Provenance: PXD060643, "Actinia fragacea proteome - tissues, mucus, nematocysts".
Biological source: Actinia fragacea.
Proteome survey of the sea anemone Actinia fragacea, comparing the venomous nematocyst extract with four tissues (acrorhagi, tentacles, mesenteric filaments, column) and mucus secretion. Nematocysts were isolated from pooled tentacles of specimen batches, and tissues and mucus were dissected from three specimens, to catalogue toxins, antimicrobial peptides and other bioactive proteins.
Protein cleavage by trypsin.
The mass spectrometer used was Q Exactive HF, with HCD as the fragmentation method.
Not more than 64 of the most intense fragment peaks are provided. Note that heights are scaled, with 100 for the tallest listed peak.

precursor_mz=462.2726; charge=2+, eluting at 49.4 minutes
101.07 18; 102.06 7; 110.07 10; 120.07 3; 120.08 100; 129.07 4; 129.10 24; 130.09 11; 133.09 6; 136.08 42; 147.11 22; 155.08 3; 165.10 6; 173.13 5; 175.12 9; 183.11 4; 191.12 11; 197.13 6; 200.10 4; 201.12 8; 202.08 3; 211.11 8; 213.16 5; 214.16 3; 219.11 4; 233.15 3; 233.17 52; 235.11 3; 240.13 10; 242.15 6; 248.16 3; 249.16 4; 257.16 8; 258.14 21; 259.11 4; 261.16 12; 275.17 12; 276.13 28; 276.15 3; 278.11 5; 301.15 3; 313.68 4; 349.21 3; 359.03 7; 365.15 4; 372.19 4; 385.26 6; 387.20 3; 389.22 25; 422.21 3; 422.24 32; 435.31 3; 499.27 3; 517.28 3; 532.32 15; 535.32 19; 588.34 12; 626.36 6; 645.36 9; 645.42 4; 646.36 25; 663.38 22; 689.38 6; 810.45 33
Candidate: IFQLFQK [99%]
Modified residues: none | Chemical formula: C46H70N10O10 | Calculated mass: 922.5276 Da | Precursor error: +3.3 ppm | Intensity explained: 64% | Backbone bonds with an ion: 6 of 6 | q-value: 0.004 | From protein: Dipeptidyl peptidase 3 (LOC116306260, A0A6P8IXL7) | Position in protein: 67-73 | Measured neutral mass: 922.531 Da
Annotated peaks: imm(F) at 120.08; a2 at 233.17; y6 at 810.45; y3 at 422.24; internal-FQ at 276.13; y5-17 at 646.36; b3 at 389.22; y1-18 at 129.10; y5 at 663.38; y1 at 147.11; y2-17 at 258.14; y4 at 535.32; imm(Q) at 101.07; y2 at 275.17; b2 at 261.16; y1-17 at 130.09; y2-18 at 257.16; internal-QL at 242.15; b3-17 at 372.19; internal-QL-28 at 214.16; internal-QLFQ at 517.28